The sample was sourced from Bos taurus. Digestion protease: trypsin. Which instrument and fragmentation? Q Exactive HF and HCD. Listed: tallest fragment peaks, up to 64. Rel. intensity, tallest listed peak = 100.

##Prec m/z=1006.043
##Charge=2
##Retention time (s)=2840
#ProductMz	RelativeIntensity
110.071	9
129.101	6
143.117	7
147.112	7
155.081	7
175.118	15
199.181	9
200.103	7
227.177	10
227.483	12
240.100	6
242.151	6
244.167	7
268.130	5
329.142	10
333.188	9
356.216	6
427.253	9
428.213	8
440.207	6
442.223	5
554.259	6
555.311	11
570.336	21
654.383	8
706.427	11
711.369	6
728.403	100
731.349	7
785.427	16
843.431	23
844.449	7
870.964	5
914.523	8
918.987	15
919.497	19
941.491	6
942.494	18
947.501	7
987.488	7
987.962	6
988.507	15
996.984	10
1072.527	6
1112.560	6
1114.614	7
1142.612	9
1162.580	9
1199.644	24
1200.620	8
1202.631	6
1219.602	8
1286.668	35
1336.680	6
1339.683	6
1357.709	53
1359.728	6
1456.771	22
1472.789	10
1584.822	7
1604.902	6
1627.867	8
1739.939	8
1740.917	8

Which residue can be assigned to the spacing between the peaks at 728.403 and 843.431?
It works out to 115.028, which fits aspartate (D) (residue mass 115.027).

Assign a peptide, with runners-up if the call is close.
* LLEAQVASGSLVDPLTNQR, probability 0.99

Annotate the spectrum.
175.118  y1+
728.403  y6+
843.431  y7+
942.494  y8+
1142.612  y10+
1199.644  y11+
1286.668  y12+
1357.709  y13+
1456.771  y14+
1584.822  y15+
227.177  b2+
356.216  b3+
427.253  b4+
555.311  b5+
654.383  b6+
711.369  y6-NH3+
1339.683  y13-H2O+
199.181  a2+
200.103  internal AQ
329.142  internal EAQ
428.213  internal EAQV

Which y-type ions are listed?
y1, y6, y7, y8, y10, y11, y12, y13, y14 and y15.